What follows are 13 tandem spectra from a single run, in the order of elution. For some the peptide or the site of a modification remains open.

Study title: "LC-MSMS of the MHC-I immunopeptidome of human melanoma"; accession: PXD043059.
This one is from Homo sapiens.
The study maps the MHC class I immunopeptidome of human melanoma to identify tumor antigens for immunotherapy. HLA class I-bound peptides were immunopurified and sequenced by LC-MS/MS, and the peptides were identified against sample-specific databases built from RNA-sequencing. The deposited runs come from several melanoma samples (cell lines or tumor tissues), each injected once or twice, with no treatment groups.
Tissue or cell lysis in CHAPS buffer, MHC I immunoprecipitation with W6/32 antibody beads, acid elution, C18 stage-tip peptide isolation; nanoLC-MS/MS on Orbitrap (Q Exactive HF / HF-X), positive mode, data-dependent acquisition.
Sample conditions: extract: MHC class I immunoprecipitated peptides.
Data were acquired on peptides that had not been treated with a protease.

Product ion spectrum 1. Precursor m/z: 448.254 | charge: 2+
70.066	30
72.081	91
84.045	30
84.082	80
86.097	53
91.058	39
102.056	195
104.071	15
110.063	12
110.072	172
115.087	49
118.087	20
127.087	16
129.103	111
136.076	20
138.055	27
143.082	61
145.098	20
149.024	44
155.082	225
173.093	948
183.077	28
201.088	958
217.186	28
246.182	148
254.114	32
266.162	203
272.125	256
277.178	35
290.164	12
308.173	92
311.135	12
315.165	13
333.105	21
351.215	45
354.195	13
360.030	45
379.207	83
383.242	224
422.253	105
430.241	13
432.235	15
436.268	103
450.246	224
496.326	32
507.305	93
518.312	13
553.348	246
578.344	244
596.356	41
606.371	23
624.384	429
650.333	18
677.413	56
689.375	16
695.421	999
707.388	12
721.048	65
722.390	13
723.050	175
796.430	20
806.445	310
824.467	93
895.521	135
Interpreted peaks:
  72.081 immonium V
  84.045 immonium E-H2O
  84.082 immonium K-NH3
  86.097 immonium L/I
  102.056 immonium E
  110.072 immonium H
  115.087 int. AA-CO
  118.087 y1
  143.082 int. AA
  173.093 a2
  183.077 b2-H2O
  201.088 b2
  246.182 y2
  254.114 b3-H2O
  266.162 int. HK
  272.125 b3
  277.178 y5++
  308.173 int. GLH
  379.207 int. AGLH
  383.242 y3
  436.268 int. GLHK
  496.326 y4
  553.348 y5
  624.384 y6
  650.333 b7
  695.421 y7
  824.467 y8
Candidate: AEAAGLHKV
Probability: 99%
Chemical formula: C39H66N12O12 | Intensity explained: 71% | Species: Homo sapiens

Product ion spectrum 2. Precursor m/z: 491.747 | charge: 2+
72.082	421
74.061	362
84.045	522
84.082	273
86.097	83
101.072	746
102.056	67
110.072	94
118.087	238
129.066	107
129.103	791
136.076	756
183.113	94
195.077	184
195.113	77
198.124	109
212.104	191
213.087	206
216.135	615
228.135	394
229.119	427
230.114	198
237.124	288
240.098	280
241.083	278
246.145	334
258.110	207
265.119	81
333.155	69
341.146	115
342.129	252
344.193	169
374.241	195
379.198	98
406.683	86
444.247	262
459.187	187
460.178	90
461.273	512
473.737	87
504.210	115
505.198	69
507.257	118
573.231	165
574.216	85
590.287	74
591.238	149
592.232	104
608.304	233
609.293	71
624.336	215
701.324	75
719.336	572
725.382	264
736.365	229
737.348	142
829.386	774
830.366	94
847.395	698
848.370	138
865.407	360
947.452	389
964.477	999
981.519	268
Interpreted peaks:
  72.082 immonium V
  74.061 immonium T
  84.045 immonium E-H2O
  84.082 immonium K-NH3
  101.072 a1
  102.056 immonium E
  118.087 y1
  136.076 immonium Y
  198.124 int. SK-H2O
  216.135 int. SK
  228.135 y2-H2O
  229.119 y2-NH3
  230.114 a2
  237.124 int. TY-CO
  240.098 b2-H2O
  241.083 b2-NH3
  246.145 y2
  258.110 b2
  265.119 int. TY
  341.146 b3-H2O
  342.129 b3-NH3
  344.193 int. SKQ
  374.241 y3
  379.198 int. YSK
  444.247 y4-NH3
  461.273 y4
  504.210 b4-H2O
  505.198 b4-NH3
  507.257 int. YSKQ
  591.238 b5-H2O
  592.232 b5-NH3
  624.336 y5
  719.336 b6-H2O
  725.382 y6
  737.348 b6
  847.395 b7-H2O
  865.407 b7
Candidate: QETYSKQV
Probability: 99%
Chemical formula: C42H67N11O16 | Intensity explained: 65% | Species: Homo sapiens

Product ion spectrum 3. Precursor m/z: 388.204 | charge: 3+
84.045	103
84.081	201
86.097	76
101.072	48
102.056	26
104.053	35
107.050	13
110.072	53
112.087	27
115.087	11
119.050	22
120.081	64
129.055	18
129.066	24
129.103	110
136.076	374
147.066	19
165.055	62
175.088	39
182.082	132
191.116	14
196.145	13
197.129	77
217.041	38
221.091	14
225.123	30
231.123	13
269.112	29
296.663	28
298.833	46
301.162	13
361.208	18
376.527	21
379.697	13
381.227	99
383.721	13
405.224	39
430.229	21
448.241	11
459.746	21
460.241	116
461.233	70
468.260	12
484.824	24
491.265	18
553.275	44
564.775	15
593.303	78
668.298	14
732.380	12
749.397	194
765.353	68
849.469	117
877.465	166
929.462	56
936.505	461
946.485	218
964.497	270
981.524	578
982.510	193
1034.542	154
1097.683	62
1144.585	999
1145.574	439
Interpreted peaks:
  84.045 immonium Q-NH3
  86.097 immonium L/I
  101.072 a1
  112.087 immonium R-NH3
  136.076 immonium Y
  182.082 y1
  225.123 b2-NH3
  296.663 b5-H2O++
  383.721 b6++
  461.233 y7++
  491.265 b8++
  553.275 y4
  593.303 b5-NH3
  668.298 y5
  964.497 b8-NH3
  981.524 b8
  1034.542 y8
Candidate: QIPRDRSQY
Probability: 95%
Chemical formula: C49H79N17O16 | Intensity explained: 32% | Species: Homo sapiens

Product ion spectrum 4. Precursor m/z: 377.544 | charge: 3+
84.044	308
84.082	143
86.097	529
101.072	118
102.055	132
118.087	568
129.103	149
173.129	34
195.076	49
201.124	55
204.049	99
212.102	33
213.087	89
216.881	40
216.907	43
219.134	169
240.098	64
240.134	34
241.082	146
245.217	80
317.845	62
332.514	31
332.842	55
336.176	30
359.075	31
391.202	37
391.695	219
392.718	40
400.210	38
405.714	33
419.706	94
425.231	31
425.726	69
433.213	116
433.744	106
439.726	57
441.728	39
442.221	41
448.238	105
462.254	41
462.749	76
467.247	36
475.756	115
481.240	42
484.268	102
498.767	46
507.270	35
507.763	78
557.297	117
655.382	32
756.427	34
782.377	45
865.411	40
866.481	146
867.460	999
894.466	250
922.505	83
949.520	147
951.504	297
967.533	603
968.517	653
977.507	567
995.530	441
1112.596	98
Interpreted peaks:
  84.044 immonium E-H2O
  84.082 immonium K-NH3
  86.097 immonium L/I
  101.072 a1
  102.055 immonium E
  118.087 y1
  201.124 y2-H2O
  219.134 y2
  240.098 b2-H2O
  241.082 b2-NH3
  336.176 b5++
  391.202 b6-H2O++
  391.695 b6-NH3++
  400.210 b6++
  448.238 b7-NH3++
  498.767 b8-NH3++
  507.270 b8++
  782.377 b6-NH3
  894.466 b7-H2O
  995.530 b8-H2O
Candidate: QEEKRQLTV
Probability: 98%
Chemical formula: C47H83N15O17 | Intensity explained: 38% | Species: Homo sapiens

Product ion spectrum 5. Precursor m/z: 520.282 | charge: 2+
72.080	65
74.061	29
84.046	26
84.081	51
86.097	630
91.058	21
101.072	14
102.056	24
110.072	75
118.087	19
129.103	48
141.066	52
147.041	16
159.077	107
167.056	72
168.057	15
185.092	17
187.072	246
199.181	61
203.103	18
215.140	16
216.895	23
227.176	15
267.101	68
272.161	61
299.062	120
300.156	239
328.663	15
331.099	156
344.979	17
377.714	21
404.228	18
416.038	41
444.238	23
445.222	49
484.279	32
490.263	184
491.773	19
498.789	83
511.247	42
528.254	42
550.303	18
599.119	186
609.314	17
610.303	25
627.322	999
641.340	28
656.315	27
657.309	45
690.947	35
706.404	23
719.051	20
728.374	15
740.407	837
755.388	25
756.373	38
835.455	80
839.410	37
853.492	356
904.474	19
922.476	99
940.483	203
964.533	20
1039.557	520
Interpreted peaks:
  72.080 immonium V
  84.046 immonium E-H2O
  86.097 immonium L/I
  102.056 immonium E
  110.072 immonium H
  118.087 y1
  159.077 a2
  187.072 b2
  199.181 int. II-CO
  227.176 int. II
  272.161 a3
  300.156 b3
  490.263 y4
  491.773 y8++
  550.303 b5
  609.314 y5-H2O
  627.322 y5
  706.404 b6
  740.407 y6
  853.492 y7
  904.474 b8-H2O
  922.476 b8
  964.533 y8-H2O
  1039.557 p
Candidate: GEIIHRESV
Probability: 99%
Chemical formula: C44H74N14O15 | Intensity explained: 71% | Species: Homo sapiens

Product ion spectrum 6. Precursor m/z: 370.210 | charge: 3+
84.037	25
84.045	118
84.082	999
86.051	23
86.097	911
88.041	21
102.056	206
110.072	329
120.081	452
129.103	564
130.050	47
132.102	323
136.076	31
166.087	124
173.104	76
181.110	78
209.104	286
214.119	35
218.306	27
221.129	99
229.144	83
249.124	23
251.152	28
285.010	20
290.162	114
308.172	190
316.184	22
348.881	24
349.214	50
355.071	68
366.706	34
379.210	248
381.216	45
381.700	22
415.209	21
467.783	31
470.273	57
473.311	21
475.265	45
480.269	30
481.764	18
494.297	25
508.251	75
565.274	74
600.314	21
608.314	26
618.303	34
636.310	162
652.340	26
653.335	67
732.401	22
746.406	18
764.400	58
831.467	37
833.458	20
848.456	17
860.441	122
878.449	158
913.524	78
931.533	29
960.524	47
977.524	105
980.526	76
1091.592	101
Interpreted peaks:
  84.045 immonium E-H2O
  84.082 immonium K-NH3
  86.097 immonium L/I
  102.056 immonium E
  110.072 immonium H
  132.102 y1
  181.110 a2
  209.104 b2
  214.119 int. NV
  290.162 b3-H2O
  308.172 b3
  379.210 b4
  473.311 y4
  508.251 b5
  565.274 b6
  608.314 a7
  618.303 b7-H2O
  636.310 b7
  746.406 b8-H2O
  764.400 b8
  860.441 b9-H2O
  878.449 b9
  977.524 b10
Candidate: HAVAEGAKNVL
Probability: 99%
Chemical formula: C48H81N15O15 | Intensity explained: 64% | Species: Homo sapiens

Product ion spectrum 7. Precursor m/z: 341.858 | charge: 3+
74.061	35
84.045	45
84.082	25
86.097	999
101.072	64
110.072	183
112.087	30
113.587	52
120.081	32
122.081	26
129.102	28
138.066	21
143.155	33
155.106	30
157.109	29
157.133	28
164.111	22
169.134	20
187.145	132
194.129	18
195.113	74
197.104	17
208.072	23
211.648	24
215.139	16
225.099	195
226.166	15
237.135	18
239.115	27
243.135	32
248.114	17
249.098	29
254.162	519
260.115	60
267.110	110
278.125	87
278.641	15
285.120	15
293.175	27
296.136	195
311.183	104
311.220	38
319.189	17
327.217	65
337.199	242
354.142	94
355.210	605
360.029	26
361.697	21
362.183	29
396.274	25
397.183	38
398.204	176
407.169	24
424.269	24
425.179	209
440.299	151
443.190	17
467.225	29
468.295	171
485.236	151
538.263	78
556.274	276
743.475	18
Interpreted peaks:
  74.061 immonium T
  84.045 immonium E-H2O
  86.097 immonium L/I
  110.072 immonium H
  112.087 immonium R-NH3
  187.145 int. TI-CO
  197.104 int. SH-CO
  215.139 int. TI
  225.099 int. SH
  226.166 a2
  237.135 b2-NH3
  239.115 int. HE-CO
  243.135 y2-H2O
  249.098 int. HE-H2O
  254.162 b2
  267.110 int. HE
  278.125 int. ASH-H2O
  278.641 y5++
  296.136 int. ASH
  327.217 a3
  337.199 b3-H2O
  354.142 int. SHE
  355.210 b3
  398.204 y3
  425.179 int. ASHE
  440.299 a4
  467.225 y4-H2O
  468.295 b4
  485.236 y4
  538.263 y5-H2O
  556.274 y5
Candidate: RPTIASHEL
Probability: 99%
Chemical formula: C44H74N14O14 | Intensity explained: 83% | Species: Homo sapiens

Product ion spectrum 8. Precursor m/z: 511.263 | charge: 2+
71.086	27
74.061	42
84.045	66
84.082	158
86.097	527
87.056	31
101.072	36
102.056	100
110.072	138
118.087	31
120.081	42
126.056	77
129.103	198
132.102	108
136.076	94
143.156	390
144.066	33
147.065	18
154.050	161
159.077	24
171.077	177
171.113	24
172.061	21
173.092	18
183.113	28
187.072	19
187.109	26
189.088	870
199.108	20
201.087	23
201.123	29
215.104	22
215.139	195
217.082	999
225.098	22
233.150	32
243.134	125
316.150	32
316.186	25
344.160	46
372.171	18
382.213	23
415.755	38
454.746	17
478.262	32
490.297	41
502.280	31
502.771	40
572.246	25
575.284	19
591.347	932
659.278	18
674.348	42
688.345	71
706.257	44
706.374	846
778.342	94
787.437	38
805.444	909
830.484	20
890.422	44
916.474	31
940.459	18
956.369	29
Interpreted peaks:
  74.061 immonium T
  84.045 immonium E-H2O
  86.097 immonium L/I
  102.056 immonium E
  132.102 y1
  187.109 int. VD-CO
  189.088 a2
  215.104 int. VD
  215.139 y2-H2O
  217.082 b2
  233.150 y2
  316.150 b3
  316.186 y3-H2O
  490.297 y4
  591.347 y5
  706.374 y6
  787.437 y7-H2O
  805.444 y7
  890.422 b8
  916.474 y8-H2O
Candidate: SEVDTRTTI
Probability: 99%
Chemical formula: C41H72N12O18 | Intensity explained: 69% | Species: Homo sapiens

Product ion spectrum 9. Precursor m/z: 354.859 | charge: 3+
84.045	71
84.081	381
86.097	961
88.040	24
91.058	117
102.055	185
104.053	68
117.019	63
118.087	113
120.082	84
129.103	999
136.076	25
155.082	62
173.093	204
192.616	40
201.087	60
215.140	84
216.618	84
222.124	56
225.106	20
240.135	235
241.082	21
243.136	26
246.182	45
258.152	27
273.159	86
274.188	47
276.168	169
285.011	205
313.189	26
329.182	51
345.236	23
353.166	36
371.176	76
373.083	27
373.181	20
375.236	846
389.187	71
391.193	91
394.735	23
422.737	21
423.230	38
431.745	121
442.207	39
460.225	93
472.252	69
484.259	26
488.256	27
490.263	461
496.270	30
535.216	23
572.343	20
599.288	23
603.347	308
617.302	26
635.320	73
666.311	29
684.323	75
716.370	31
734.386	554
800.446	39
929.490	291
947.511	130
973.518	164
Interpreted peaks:
  84.045 immonium E-H2O
  84.081 immonium K-NH3
  86.097 immonium L/I
  88.040 immonium D
  102.055 immonium E
  104.053 immonium M
  118.087 y1
  173.093 a2
  201.087 b2
  274.188 y2
  329.182 b3
  371.176 int. EKM-H2O
  373.181 int. DTR
  375.236 y3
  389.187 int. EKM
  422.737 y7-H2O++
  423.230 y7-NH3++
  431.745 y7++
  460.225 b4
  472.252 y4-H2O
  488.256 int. KMLD
  490.263 y4
  496.270 y8++
  603.347 y5
  716.370 y6-H2O
  734.386 y6
  973.518 y8-H2O
Candidate: AEKMLDTRV
Probability: 99%
Chemical formula: C44H79N13O15S | Intensity explained: 59% | Species: Homo sapiens

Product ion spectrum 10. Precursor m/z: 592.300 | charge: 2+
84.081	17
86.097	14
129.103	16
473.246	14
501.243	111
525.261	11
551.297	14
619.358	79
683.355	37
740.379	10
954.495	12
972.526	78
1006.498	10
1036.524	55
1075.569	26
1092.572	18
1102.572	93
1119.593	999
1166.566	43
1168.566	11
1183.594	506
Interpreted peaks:
  86.097 immonium L/I
  473.246 a4
  501.243 b4
  619.358 y5-CH4SO
  683.355 y5
  740.379 b6-CH4SO
  1183.594 p
Candidate: RTQDM[Oxidation]RLTF
Probability: 60%
Close rivals: something unlisted [40%]

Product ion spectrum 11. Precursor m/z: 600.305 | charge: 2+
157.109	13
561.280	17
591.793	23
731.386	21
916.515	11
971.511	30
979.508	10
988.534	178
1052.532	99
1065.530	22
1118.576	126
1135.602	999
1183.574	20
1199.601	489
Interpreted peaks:
  561.280 b4
  591.793 p-NH3++
  731.386 b6
  1199.601 p
Candidate: RQFEGLM[Oxidation]RF
Probability: 90%
Chemical formula: C53H82N16O14S | Intensity explained: 27% | Species: Homo sapiens

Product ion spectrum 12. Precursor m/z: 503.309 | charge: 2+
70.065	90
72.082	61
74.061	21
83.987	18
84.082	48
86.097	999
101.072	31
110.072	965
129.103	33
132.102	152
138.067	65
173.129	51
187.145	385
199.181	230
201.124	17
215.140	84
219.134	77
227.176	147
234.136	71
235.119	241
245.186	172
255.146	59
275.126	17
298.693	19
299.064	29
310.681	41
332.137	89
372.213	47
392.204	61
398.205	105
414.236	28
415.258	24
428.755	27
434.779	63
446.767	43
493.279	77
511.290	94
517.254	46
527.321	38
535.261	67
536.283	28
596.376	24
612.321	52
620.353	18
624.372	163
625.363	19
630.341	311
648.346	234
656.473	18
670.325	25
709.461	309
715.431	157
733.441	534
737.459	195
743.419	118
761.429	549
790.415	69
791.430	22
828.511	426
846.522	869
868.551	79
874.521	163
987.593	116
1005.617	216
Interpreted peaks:
  70.065 immonium P
  84.082 immonium K-NH3
  86.097 immonium L/I
  110.072 immonium H
  132.102 y1
  227.176 y2-H2O
  235.119 b2
  245.186 y2
  332.137 b3-H2O
  372.213 b7-H2O++
  398.205 int. PDGK
  414.236 int. DGKI
  428.755 b8-H2O++
  434.779 y8++
  511.290 int. PDGKI
  517.254 b5-H2O
  535.261 b5
  620.353 a6
  624.372 int. PDGKIL
  630.341 b6-H2O
  648.346 b6
  656.473 y6
  733.441 a7
  743.419 b7-H2O
  761.429 b7
  846.522 a8
  868.551 y8
  874.521 b8
Candidate: HPDGKILII
Probability: 99%
Chemical formula: C47H80N12O12 | Intensity explained: 67% | Species: Homo sapiens

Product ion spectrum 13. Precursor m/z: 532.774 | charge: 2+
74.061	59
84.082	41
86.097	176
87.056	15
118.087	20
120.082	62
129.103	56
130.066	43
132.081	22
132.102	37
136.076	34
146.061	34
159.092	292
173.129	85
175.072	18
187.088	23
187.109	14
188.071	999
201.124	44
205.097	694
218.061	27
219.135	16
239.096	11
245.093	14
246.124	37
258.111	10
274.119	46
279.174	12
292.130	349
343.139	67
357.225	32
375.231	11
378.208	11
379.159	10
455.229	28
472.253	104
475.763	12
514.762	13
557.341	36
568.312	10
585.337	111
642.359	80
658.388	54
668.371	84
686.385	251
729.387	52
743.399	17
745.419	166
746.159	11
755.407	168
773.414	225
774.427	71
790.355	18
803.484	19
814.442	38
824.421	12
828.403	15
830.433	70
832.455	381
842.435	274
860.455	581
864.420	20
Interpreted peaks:
  74.061 immonium T
  86.097 immonium L/I
  159.092 immonium W
  173.129 a2
  175.072 int. SS
  187.088 y1-H2O
  201.124 b2
  205.097 y1
  274.119 y2-H2O
  292.130 y2
  357.225 b3
  378.208 b7-H2O++
  379.159 y3
  455.229 b4-NH3
  472.253 b4
  557.341 a5
  568.312 b5-NH3
  585.337 b5
  658.388 a6
  668.371 b6-H2O
  686.385 b6
  745.419 a7
  755.407 b7-H2O
  773.414 b7
  832.455 a8
  842.435 b8-H2O
  860.455 b8
  864.420 y7
Candidate: SLRDITSSW
Probability: 99%
Chemical formula: C46H73N13O16 | Intensity explained: 68% | Species: Homo sapiens